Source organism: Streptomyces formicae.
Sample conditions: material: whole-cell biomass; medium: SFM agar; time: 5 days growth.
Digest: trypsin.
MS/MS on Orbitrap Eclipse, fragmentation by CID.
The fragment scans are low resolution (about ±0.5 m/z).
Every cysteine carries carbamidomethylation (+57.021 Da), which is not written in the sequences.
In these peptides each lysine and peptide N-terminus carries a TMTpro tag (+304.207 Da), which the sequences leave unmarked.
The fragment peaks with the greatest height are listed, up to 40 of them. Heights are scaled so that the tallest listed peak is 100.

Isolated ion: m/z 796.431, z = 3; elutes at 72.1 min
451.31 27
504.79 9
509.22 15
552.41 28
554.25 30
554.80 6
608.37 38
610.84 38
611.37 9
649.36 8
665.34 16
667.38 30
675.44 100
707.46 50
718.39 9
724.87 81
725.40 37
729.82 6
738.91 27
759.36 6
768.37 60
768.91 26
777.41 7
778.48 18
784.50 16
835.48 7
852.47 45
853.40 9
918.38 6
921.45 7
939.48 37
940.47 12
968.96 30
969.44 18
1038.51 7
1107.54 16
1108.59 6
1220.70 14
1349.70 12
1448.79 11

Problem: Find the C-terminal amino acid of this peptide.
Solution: Lysine [K].

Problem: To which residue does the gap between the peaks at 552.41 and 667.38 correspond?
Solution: Between the peaks lies a gap of 114.97, matching aspartate (D), for which the residue mass is 115.03.

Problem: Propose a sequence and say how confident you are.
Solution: LSGSTEEVLEVSGQDTK
Match confidence: 0.99

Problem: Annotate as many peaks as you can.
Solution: 451.31 y1; 504.79 b7 2+; 552.41 y2; 554.25 b8 2+; 610.84 b9 2+; 667.38 y3; 675.44 b10 2+; 724.87 b11 2+; 759.36 b12-H2O 2+; 768.37 b12 2+; 777.41 y4-H2O; 778.48 y4-NH3; 835.48 y5-NH3; 852.47 y5; 853.40 y5 iso1; 918.38 b15 2+; 921.45 y6-H2O; 939.48 y6; 940.47 y6 iso1; 968.96 b16 2+; 1038.51 y7; 1107.54 b8; 1108.59 b8 iso1; 1220.70 b9; 1349.70 b10; 1448.79 b11

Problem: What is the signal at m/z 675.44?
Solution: The ion observed at m/z 675.44 is b10 2+. It represents the first 10 residues (LSGSTEEVLE), charge 2+.

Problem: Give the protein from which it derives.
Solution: Oxidoreductase, Gfo/Idh/MocA family (KY5_1070c, A0A291Q3J5), residues 211 to 227.